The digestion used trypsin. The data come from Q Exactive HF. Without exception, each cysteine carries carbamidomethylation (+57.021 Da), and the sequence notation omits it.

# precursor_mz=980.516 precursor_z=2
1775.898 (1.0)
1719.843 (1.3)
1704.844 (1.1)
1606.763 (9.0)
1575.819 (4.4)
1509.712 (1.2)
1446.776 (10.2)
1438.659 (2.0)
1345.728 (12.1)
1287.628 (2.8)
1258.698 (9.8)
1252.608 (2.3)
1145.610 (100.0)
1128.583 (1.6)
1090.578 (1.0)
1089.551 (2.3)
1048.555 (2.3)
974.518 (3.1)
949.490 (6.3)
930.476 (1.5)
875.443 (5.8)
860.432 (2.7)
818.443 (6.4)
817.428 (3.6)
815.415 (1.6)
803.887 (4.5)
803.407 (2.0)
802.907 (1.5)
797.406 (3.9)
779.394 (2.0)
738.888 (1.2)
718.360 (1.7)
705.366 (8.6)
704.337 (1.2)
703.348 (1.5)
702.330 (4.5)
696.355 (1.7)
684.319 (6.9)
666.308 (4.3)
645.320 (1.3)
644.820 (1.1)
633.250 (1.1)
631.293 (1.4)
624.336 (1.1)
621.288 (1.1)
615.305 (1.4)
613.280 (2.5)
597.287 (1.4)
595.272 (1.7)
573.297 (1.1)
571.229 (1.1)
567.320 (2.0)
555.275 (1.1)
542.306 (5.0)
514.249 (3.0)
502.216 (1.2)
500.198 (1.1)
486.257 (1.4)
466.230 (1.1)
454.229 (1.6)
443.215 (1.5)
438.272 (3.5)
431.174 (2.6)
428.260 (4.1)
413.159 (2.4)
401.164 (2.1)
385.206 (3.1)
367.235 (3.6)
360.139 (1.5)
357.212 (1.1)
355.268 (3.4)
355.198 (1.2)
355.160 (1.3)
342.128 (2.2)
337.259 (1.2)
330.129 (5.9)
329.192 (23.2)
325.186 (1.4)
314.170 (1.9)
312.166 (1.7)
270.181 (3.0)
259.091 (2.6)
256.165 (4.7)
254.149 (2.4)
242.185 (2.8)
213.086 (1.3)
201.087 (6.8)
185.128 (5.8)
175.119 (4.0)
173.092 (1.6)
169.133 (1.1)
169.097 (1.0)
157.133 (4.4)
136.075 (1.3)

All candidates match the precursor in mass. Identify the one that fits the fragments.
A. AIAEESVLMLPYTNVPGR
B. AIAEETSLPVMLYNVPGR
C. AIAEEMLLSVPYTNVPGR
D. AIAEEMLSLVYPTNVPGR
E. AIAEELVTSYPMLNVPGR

Option B.

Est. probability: 0.99
Labelled peaks:
- 136.075: immonium Y
- 157.133: a(2)
- 173.092: internal AE-28
- 175.119: y(1)
- 185.128: b(2)
- 201.087: internal AE
- 254.149: internal VPG
- 256.165: b(3)
- 259.091: internal EE
- 312.166: y(3)-17
- 314.170: internal IAE
- 329.192: y(3)
- 330.129: internal AEE
- 342.128: internal EET-18
- 357.212: a(4)
- 360.139: internal EET
- 385.206: b(4)
- 428.260: y(4)
- 431.174: internal AEET
- 443.215: internal IAEE
- 486.257: a(5)
- 514.249: b(5)
- 542.306: y(5)
- 597.287: b(6)-18
- 684.319: b(7)-18
- 702.330: b(7)
- 705.366: y(6)
- 718.360: internal PVMLYN
- 797.406: b(8)-18
- 815.415: b(8)
- 818.443: y(7)
- 949.490: y(8)
- 1048.555: y(9)
- 1128.583: y(10)-17
- 1145.610: y(10)
- 1258.698: y(11)
- 1345.728: y(12)
- 1446.776: y(13)
- 1575.819: y(14)
- 1704.844: y(15)
- 1775.898: y(16)